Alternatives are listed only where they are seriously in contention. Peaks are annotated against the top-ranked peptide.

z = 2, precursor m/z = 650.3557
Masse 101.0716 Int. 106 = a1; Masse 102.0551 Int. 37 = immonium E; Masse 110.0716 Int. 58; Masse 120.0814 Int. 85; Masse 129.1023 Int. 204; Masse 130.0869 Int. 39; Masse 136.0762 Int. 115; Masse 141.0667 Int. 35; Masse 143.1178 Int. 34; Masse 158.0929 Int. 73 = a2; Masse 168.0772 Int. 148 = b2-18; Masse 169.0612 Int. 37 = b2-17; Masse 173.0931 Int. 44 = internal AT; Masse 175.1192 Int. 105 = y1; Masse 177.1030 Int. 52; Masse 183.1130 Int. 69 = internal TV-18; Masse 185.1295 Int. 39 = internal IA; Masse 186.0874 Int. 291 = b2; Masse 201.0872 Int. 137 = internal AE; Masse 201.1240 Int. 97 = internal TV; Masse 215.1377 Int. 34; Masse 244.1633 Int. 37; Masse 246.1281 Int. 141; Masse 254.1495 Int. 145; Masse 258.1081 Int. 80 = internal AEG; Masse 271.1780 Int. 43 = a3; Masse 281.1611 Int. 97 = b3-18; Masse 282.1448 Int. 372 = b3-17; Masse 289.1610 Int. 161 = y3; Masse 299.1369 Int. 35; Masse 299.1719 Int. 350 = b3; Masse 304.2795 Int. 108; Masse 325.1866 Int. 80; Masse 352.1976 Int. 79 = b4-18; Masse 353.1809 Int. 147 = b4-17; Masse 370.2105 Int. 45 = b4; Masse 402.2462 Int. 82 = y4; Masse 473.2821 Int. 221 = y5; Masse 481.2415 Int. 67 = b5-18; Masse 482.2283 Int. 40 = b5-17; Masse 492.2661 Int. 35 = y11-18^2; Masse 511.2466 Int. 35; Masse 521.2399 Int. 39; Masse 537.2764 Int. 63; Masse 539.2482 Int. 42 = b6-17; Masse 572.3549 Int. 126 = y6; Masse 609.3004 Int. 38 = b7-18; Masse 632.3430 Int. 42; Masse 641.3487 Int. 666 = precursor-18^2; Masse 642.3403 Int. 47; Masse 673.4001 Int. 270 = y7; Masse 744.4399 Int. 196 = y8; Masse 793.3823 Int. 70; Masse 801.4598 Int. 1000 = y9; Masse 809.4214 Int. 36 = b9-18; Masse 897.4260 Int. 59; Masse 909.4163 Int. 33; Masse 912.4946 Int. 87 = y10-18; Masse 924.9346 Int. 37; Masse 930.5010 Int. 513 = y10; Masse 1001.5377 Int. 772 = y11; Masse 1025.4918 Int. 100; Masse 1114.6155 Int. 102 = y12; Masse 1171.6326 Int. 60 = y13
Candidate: QGIAEGATVALGGR, probability 99%
Theoretical neutral mass: 1298.6943 Da; Precursor error: +2.0 ppm; Share of listed intensity explained: 80%; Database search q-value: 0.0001; Source protein: Aldehyde dehydrogenase (TGGT1_222160, S7VZX7); Location: 349-362; Residues the ladder does not order: none

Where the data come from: The sample material stems from Toxoplasma gondii GT1. Sample conditions: material: tachyzoites. The protease here was trypsin. Analysis was carried out on Q Exactive.